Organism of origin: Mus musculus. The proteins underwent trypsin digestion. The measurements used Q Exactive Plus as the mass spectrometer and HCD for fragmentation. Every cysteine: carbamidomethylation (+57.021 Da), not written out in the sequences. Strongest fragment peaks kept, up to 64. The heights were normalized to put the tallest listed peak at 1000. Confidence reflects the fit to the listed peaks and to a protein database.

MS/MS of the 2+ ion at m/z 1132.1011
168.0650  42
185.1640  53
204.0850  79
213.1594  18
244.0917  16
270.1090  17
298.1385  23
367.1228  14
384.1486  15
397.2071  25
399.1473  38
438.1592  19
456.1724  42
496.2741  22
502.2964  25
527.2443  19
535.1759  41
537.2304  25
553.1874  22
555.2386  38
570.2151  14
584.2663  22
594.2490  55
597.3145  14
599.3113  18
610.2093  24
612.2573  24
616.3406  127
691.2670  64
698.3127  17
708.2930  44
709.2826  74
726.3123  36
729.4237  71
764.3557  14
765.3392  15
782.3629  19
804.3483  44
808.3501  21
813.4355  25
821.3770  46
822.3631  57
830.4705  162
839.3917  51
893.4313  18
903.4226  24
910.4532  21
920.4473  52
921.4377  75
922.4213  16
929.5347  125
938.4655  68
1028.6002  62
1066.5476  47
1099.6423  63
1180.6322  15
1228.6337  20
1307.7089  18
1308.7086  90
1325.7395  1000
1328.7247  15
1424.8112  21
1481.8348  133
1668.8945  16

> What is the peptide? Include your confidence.
VLNGPDGEGVPEAVVTLNNQIK
Match confidence: 0.99

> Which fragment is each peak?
{"502.2964": "y4", "616.3406": "y5", "729.4237": "y6", "830.4705": "y7", "929.5347": "y8", "1028.6002": "y9", "1099.6423": "y10", "1325.7395": "y12", "1424.8112": "y13", "1481.8348": "y14", "213.1594": "b2", "782.3629": "b8", "839.3917": "b9", "938.4655": "b10", "599.3113": "y5-17", "813.4355": "y7-17", "1308.7086": "y12-17", "764.3557": "b8-18", "765.3392": "b8-17", "821.3770": "b9-18", "822.3631": "b9-17", "920.4473": "b10-18", "921.4377": "b10-17", "185.1640": "a2", "244.0917": "internal GEG", "270.1090": "internal GPD", "298.1385": "internal PEA", "384.1486": "internal NGPD", "397.2071": "internal VPEA", "399.1473": "internal PDGE", "456.1724": "internal PDGEG", "496.2741": "internal PEAVV", "555.2386": "internal PDGEGV"}